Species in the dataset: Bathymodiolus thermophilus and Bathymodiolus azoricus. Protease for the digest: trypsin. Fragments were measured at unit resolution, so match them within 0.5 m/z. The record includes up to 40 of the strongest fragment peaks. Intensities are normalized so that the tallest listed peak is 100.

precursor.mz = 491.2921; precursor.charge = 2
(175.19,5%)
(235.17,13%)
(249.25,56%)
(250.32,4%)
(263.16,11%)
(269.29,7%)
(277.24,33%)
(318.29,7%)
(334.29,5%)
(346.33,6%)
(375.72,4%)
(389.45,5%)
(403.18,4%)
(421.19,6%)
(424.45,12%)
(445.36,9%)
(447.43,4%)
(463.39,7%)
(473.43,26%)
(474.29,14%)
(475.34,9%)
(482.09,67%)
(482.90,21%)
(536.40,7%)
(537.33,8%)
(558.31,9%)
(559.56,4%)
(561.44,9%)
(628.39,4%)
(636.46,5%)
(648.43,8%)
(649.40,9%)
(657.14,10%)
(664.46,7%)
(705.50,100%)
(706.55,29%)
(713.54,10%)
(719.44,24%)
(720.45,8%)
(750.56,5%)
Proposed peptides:
  YIFLVAQK (95%)
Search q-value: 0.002 | Neutral mass: 980.570 Da | Order not shown by the fragments: Y1-I2, A6-K8
Ions assigned:
705.50 → y6
482.09 → prec-18(2+)
249.25 → a2
277.24 → b2
706.55 → y6 iso1
558.31 → y5
445.36 → y4
537.33 → b4
346.33 → y3
636.46 → b5